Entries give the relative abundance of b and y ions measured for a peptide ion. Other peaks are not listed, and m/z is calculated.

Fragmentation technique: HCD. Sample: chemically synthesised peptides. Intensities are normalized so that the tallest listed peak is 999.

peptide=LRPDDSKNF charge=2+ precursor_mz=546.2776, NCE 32
166.086 (I=170) y1
270.192 (I=150) b2
280.129 (I=270) y2
406.717 (I=90) b7(2+)
408.224 (I=50) y3
463.738 (I=500) b8(2+)
482.272 (I=270) b4
495.256 (I=90) y4
597.299 (I=999) b5
684.331 (I=669) b6
812.426 (I=979) b7
822.363 (I=60) y7

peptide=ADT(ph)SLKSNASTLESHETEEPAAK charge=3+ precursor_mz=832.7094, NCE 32
147.113 (I=200) y1
187.071 (I=40) b2
218.150 (I=150) y2
386.240 (I=460) y4
506.241 (I=100) y9(2+)
515.282 (I=50) y5
549.757 (I=110) y10(2+)
614.278 (I=60) y11(2+)
644.325 (I=60) y6
745.373 (I=150) y7
764.860 (I=40) y14(2+)
800.378 (I=999) y15(2+)
874.415 (I=190) y8
900.916 (I=160) y17(2+)
964.963 (I=140) y18(2+)
1011.474 (I=110) y9
1055.944 (I=60) b19(2+)
1098.506 (I=130) y10
1227.549 (I=80) y11

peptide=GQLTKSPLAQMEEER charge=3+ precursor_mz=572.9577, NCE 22
175.119 (I=30) y1
186.087 (I=470) b2
299.171 (I=120) b3
304.162 (I=50) y2
347.147 (I=80) y5(2+)
356.703 (I=100) b7(2+)
400.219 (I=40) b4
411.177 (I=120) y6(2+)
413.245 (I=50) b8(2+)
433.204 (I=90) y3
446.695 (I=110) y7(2+)
448.764 (I=110) b9(2+)
512.793 (I=170) b10(2+)
528.314 (I=20) b5
551.763 (I=40) y9(2+)
562.247 (I=380) y4
578.313 (I=60) b11(2+)
595.280 (I=30) y10(2+)
615.346 (I=40) b6
642.834 (I=20) b12(2+)
659.327 (I=90) y11(2+)
693.287 (I=529) y5
709.851 (I=509) y12(2+)
766.393 (I=999) y13(2+)
821.346 (I=230) y6
825.483 (I=140) b8
892.383 (I=160) y7
896.520 (I=140) b9
1024.579 (I=70) b10
1102.520 (I=50) y9
1189.552 (I=30) y10

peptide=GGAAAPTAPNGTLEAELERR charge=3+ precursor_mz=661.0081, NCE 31
175.119 (I=20) y1
186.087 (I=70) b3
257.124 (I=120) b4
328.162 (I=70) b5
331.220 (I=20) y2
692.863 (I=150) y12(2+)
728.381 (I=70) y13(2+)
778.905 (I=80) y14(2+)
827.431 (I=999) y15(2+)
862.950 (I=140) y16(2+)
898.469 (I=20) y17(2+)

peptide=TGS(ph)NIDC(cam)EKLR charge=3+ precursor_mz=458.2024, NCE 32
159.076 (I=290) b2
175.119 (I=679) y1
208.653 (I=40) y3(2+)
288.203 (I=470) y2
353.189 (I=480) y5(2+)
410.703 (I=559) y6(2+)
416.298 (I=310) y3
467.245 (I=529) y7(2+)
524.266 (I=130) y8(2+)
545.341 (I=320) y4
705.371 (I=460) y5
820.398 (I=999) y6
933.482 (I=140) y7

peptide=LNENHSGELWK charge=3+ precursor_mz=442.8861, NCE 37
147.113 (I=999) y1
228.134 (I=120) b2
333.192 (I=849) y2
357.177 (I=10) b3
428.719 (I=180) y7(2+)
446.276 (I=220) y3
485.741 (I=70) y8(2+)
550.262 (I=30) y9(2+)
575.319 (I=30) y4
607.283 (I=40) y10(2+)
632.340 (I=230) y5
719.372 (I=420) y6
856.431 (I=150) y7
881.375 (I=190) b8
970.474 (I=70) y8

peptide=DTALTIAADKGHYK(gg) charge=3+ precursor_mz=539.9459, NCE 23
217.082 (I=400) b2
261.156 (I=60) y1
288.119 (I=150) b3
373.701 (I=10) y5(2+)
401.203 (I=70) b4
424.219 (I=60) y2
466.733 (I=20) y7(2+)
502.251 (I=130) b5
558.793 (I=120) y9(2+)
609.317 (I=559) y10(2+)
618.299 (I=20) y4
665.859 (I=549) y11(2+)
701.378 (I=999) y12(2+)
746.394 (I=30) y5
751.902 (I=10) y13(2+)
861.421 (I=20) y6
932.458 (I=30) y7
1003.496 (I=40) y8

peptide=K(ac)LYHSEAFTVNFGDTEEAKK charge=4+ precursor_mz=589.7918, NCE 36
147.113 (I=999) y1
275.208 (I=300) y2
284.197 (I=330) b2
346.245 (I=340) y3
353.193 (I=140) y6(2+)
400.701 (I=140) b6(2+)
436.219 (I=360) b7(2+)
447.260 (I=100) b3
475.287 (I=310) y4
551.263 (I=480) b14(3+)
584.319 (I=110) b4
604.330 (I=320) y5
671.351 (I=110) b5
705.378 (I=440) y6
800.394 (I=320) b6
820.405 (I=320) y7
871.431 (I=949) b7
877.426 (I=809) y8
1018.499 (I=420) b8
1024.495 (I=300) y9
1119.547 (I=230) b9
1138.537 (I=270) y10

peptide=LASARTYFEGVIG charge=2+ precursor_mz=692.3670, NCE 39
185.128 (I=130) b2
189.123 (I=500) y2
272.160 (I=30) b3
343.198 (I=10) b4
499.299 (I=90) b5
600.346 (I=40) b6
763.410 (I=120) b7
910.478 (I=110) b8
1039.521 (I=240) b9
1096.542 (I=999) b10
1195.611 (I=230) b11
1199.605 (I=30) y11

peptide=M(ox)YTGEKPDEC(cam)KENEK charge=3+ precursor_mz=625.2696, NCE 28
147.113 (I=40) y1
311.106 (I=230) b2
390.198 (I=30) y3
404.187 (I=70) y6(2+)
412.154 (I=70) b3
468.708 (I=50) y7(2+)
469.700 (I=10) b8(2+)
519.241 (I=40) y4
534.221 (I=10) b9(2+)
574.748 (I=110) y9(2+)
638.796 (I=100) y10(2+)
647.336 (I=20) y5
703.317 (I=30) y11(2+)
731.828 (I=370) y12(2+)
782.351 (I=999) y13(2+)
799.827 (I=10) b13(2+)
807.367 (I=20) y6
863.883 (I=190) y14(2+)
936.409 (I=30) y7
938.392 (I=20) b8
1051.436 (I=10) y8
1148.489 (I=100) y9

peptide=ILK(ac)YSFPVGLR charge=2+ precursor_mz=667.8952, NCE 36
175.119 (I=90) y1
227.175 (I=100) b2
271.176 (I=10) y5(2+)
345.224 (I=50) y3
397.281 (I=230) b3
444.293 (I=20) y4
541.346 (I=370) y5
554.811 (I=10) y9(2+)
688.414 (I=190) y6
775.446 (I=709) y7
938.509 (I=999) y8
1108.615 (I=480) y9
1221.699 (I=60) y10

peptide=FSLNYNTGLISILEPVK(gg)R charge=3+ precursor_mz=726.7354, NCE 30
175.119 (I=80) y1
235.108 (I=120) b2
307.193 (I=220) y4(2+)
417.257 (I=30) y2
428.256 (I=30) y6(2+)
462.235 (I=40) b4
516.325 (I=30) y3
613.378 (I=999) y4
625.298 (I=30) b5
720.433 (I=20) y12(2+)
739.341 (I=30) b6
742.421 (I=539) y5
777.454 (I=40) y13(2+)
855.505 (I=619) y6
897.410 (I=70) b8
968.589 (I=130) y7
1010.494 (I=110) b9
1055.621 (I=350) y8
1123.578 (I=30) b10
1168.705 (I=90) y9
1210.610 (I=40) b11

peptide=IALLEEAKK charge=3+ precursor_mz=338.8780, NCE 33
147.113 (I=330) y1
173.626 (I=30) y3(2+)
185.128 (I=699) b2
275.208 (I=420) y2
298.213 (I=70) b3
346.245 (I=400) y3
359.211 (I=100) y6(2+)
415.753 (I=30) y7(2+)
475.287 (I=430) y4
604.330 (I=769) y5
717.414 (I=999) y6
830.498 (I=60) y7

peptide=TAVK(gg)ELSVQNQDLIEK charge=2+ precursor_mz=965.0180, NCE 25
147.113 (I=90) y1
173.092 (I=100) b2
272.160 (I=80) b3
276.155 (I=300) y2
389.239 (I=180) y3
502.324 (I=110) y4
514.298 (I=340) b4
617.350 (I=120) y5
643.341 (I=290) b5
714.360 (I=50) b12(2+)
745.409 (I=90) y6
756.425 (I=480) b6
770.902 (I=60) b13(2+)
827.444 (I=20) b14(2+)
829.441 (I=749) y13(2+)
843.457 (I=220) b7
859.452 (I=310) y7
878.976 (I=619) y14(2+)
891.965 (I=40) b15(2+)
914.494 (I=90) y15(2+)
942.525 (I=400) b8
987.511 (I=729) y8
1070.584 (I=140) b9
1086.579 (I=400) y9
1173.611 (I=999) y10
1184.627 (I=30) b10
1286.695 (I=549) y11
1312.686 (I=50) b11
1415.738 (I=619) y12
1427.713 (I=60) b12
1540.797 (I=90) b13
1653.881 (I=110) b14
1657.875 (I=80) y13